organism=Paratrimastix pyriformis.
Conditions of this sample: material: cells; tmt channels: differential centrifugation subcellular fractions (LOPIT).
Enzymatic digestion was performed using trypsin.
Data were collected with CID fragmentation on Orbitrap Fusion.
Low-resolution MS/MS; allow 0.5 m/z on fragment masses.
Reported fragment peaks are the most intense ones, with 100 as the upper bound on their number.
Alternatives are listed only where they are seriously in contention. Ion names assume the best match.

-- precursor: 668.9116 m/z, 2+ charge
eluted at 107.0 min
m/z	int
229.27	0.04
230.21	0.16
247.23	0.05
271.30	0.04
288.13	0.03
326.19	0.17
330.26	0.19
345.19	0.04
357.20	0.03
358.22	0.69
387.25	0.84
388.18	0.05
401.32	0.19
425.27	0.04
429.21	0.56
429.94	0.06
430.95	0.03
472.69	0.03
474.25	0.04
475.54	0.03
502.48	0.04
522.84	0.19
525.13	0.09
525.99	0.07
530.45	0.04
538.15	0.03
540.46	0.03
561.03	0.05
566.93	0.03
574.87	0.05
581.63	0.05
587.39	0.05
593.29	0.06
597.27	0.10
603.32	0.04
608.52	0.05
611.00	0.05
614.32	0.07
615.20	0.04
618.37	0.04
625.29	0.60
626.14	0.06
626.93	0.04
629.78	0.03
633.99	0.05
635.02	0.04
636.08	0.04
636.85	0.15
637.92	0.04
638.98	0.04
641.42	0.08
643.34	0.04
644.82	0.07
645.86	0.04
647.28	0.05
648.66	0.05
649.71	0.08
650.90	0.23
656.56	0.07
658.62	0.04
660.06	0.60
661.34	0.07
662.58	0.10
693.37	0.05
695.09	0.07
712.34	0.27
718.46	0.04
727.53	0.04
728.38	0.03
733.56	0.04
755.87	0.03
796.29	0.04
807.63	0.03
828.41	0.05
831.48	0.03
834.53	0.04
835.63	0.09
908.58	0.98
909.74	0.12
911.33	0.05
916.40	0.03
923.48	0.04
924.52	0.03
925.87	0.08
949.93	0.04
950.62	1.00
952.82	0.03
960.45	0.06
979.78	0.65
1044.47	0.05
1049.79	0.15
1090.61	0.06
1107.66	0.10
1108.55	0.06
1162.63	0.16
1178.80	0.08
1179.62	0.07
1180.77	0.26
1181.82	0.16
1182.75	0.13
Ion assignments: 288.13 -> y2+, 330.26 -> a1+, 358.22 -> b1+, 387.25 -> y3+, 388.18 -> y3+ M+1, 401.32 -> a2+, 429.21 -> b2+, 597.27 -> a4+ or y5-H2O+, 625.29 -> b4+, 626.14 -> b4+ M+1, 660.06 -> parent-H2O++, 712.34 -> y6+, 835.63 -> b6+, 908.58 -> y8+, 909.74 -> y8+ M+1, 950.62 -> b7+, 979.78 -> y9+, 1049.79 -> b8+, 1162.63 -> b9+
Best candidate: [+229.1629]-QAPVPLDVLR
Confidence: 99%
Modified residues: a TMT 6/10/11-plex tag on the N-terminus
Calculated monoisotopic mass: 1335.8077 Da
Precursor mass error: +0.7 ppm
Bond coverage: 7 of 9
Precursor neutral mass: 1335.809 Da
Order not fixed by the main ion series: P3-V4, P5-L6